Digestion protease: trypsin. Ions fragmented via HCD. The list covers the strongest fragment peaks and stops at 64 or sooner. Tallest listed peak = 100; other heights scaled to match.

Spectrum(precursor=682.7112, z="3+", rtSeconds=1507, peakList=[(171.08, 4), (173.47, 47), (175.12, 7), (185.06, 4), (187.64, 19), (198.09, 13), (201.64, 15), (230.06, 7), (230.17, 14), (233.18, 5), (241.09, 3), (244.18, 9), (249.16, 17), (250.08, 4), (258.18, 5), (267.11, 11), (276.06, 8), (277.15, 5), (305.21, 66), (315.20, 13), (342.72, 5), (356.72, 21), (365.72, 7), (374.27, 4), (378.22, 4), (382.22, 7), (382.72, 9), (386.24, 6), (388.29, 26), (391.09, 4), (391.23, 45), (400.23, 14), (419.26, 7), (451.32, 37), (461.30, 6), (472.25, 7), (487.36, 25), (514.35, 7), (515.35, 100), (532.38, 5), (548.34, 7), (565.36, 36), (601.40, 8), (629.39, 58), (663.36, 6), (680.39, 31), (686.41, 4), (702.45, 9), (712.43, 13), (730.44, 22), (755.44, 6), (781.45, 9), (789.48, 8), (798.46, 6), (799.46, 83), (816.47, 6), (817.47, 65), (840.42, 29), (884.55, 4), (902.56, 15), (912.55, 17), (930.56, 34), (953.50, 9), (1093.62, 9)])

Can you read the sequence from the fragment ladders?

For precursor m/z 682.7112 and charge 3+: neutral mass 2045.112 Da.

y series from the C-terminal end, starting value H2O + H+ (19.018):
y1 451.32: +432.30 = K(+304.21)
y2 565.36: +114.04 = N
y3 680.39: +115.03 = D
y4 840.42: +160.03 = C(+57.02)
y5 953.50: +113.08 = L/I
Subtracting the last y ion from MH+: 1092.62 = an unresolved gap

Reading from the N-terminal end, the b series starts at a proton (1.007):
b2 515.35: +514.34 = a gap, perhaps L/I + P, after taking off the terminal +304.21
b3 629.39: +114.04 = N
b4 730.44: +101.05 = T
b5 817.47: +87.03 = S
b6 930.56: +113.09 = L/I
b7 1093.62: +163.06 = Y

Together the steps give <514.34>NTSLYLC[Carbamidomethyl]DNK[iTRAQ8plex], with each open stretch written as its mass. L stands for leucine or isoleucine, which have the same mass.

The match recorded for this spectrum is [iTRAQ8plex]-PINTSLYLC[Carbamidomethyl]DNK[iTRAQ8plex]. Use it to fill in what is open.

The gap of 514.34 is [iTRAQ8plex]-PI, calculated 514.342.
Peptide mass: 2045.108 Da (calculated).

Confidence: 99%
Assignments:
249.16 int. LY-CO
276.06 int. C[Carbamidomethyl]D
277.15 int. LY
305.21 cleaved tag
374.27 a(1)
451.32 y(1)
487.36 a(2)
515.35 b(2)
548.34 y(2)-NH3
565.36 y(2)
601.40 a(3)
629.39 b(3)
663.36 y(3)-NH3
680.39 y(3)
702.45 a(4)
712.43 b(4)-H2O
730.44 b(4)
789.48 a(5)
799.46 b(5)-H2O
817.47 b(5)
840.42 y(4)
902.56 a(6)
912.55 b(6)-H2O
930.56 b(6)
953.50 y(5)
1093.62 b(7)